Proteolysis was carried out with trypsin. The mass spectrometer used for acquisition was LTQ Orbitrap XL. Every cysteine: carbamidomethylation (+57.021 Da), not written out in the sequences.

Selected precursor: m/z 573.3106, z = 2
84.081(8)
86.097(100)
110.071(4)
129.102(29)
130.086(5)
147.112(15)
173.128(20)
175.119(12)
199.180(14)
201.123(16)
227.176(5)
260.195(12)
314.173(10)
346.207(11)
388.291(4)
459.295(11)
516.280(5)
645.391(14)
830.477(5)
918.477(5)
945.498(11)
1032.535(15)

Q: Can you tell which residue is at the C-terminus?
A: K (lysine).

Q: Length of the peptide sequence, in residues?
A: Residue count: 11.

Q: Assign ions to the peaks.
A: imm K-NH3 84.081 | imm L/I 86.097 | y1-H2O 129.102 | y1-NH3 130.086 | y1 147.112 | a2 173.128 | b2 201.123 | y3 346.207 | y4 459.295 | y6 645.391 | y8 830.477 | y9 945.498 | y10 1032.535

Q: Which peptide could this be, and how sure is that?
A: LSDGQSVLAQK
Assignment confidence: high

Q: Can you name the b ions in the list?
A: b2.

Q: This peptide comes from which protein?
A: Sarcosine oxidase (PP_3775, Q88GE9), residues 187 to 197.